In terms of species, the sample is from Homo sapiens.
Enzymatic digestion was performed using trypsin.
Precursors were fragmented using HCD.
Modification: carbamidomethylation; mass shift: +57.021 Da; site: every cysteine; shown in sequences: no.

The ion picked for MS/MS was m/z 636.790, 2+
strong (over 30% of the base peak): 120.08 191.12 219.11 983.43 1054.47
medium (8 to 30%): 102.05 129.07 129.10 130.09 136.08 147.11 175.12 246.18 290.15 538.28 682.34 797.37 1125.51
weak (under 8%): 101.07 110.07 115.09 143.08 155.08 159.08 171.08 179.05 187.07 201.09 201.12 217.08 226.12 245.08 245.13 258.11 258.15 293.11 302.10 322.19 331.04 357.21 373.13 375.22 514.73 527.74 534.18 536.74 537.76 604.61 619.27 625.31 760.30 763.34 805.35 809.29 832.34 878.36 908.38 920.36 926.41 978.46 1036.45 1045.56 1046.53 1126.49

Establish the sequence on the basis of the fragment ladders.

The precursor appears at m/z 636.790 with charge 2+; its neutral mass is 1271.565 Da.

y series, C-terminal residue first, counted from water plus a proton (19.018):
y1 147.11: +128.09 = K
y2 246.18: +99.07 = V
y3 375.22: +129.04 = E
y5 625.31: +250.09 = a gap that may be S + Y (this step gives no order)
y6 682.34: +57.03 = G
y7 797.37: +115.03 = D
y8 926.41: +129.04 = E
y9 983.43: +57.02 = G
y10 1054.47: +71.04 = A
y11 1125.51: +71.04 = A
Beyond the last y ion, up to the whole peptide (MH+): 147.06 = F

Here is the b series, read from the N-terminus and starting from a proton (1.007):
b2 219.11: +218.10 = a gap that may be A + F (this step gives no order)
b3 290.15: +71.04 = A

From these steps alone: FAAGEDG[250.09 Da]EVK.

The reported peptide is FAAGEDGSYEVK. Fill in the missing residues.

The gap of 250.09 is SY, calculated 250.095.
Calculated mass 1271.567 Da; observed 1271.565 Da.

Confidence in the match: confident
Fragment annotation:
y1	147.11
y2	246.18
y3	375.22
y5	625.31
y6	682.34
y7	797.37
y8	926.41
y9	983.43
y10	1054.47
y10²⁺	527.74
y11	1125.51
b2	219.11
b3	290.15
y1-H2O	129.10
y1-NH3	130.09
y3-H2O	357.21
y10-H2O	1036.45
a2	191.12
int AG-CO	101.07
int AA-CO	115.09
int AG	129.07
int AA	143.08
int GE-CO	159.08
int GE	187.07
int ED-CO	217.08
int ED	245.08
int AGE	258.11
int YE	293.11
int GED	302.10
int AGED	373.13
immonium E	102.05
immonium F	120.08
immonium Y	136.08